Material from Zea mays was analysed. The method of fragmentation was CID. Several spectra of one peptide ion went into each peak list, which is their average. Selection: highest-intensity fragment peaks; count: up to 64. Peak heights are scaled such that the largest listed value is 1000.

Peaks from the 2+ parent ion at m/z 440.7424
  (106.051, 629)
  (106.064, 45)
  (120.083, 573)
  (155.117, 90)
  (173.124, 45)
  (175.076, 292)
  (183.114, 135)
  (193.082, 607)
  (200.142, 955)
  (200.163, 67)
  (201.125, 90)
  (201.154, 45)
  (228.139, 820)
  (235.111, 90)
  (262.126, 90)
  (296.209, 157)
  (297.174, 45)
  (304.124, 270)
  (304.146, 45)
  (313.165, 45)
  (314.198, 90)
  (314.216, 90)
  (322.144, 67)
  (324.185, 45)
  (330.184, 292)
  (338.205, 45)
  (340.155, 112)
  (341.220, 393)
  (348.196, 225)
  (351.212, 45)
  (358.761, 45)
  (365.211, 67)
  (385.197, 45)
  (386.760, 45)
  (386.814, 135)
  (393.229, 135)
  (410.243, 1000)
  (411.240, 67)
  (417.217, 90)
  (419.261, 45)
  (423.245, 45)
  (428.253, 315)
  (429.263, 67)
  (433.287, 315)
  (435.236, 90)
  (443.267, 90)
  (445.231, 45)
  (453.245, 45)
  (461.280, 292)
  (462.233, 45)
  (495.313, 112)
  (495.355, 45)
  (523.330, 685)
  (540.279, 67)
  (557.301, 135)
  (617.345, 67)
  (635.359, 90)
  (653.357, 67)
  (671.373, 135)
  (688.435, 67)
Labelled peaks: 106.051 is y1 | 120.083 is Imm-F | 175.076 is y2-H2O | 183.114 is internal-LS-H2O | 193.082 is y2 | 200.142 is a2 | 201.125 is internal-LS | 228.139 is b2 | 235.111 is internal-FS | 314.216 is internal-ILS | 322.144 is y3-H2O | 324.185 is b3-NH3 | 330.184 is internal-SIF-H2O | 340.155 is y3 | 341.220 is b3 | 348.196 is internal-SIF | 410.243 is b4-H2O | 411.240 is b4-NH3 | 428.253 is b4 | 429.263 is b4 isotope | 435.236 is y4-H2O | 453.245 is y4 | 461.280 is internal-LSIF | 523.330 is b5-H2O | 540.279 is y5 | 635.359 is y6-H2O | 653.357 is y6 | 671.373 is b6-NH3 | 688.435 is b6
Match: NILSIFSS
ID confidence: 0.99
Modified residues: none | Elemental formula: C40H65N9O13 | Monoisotopic mass: 879.4702 Da | Order not shown by the fragments: N1-I2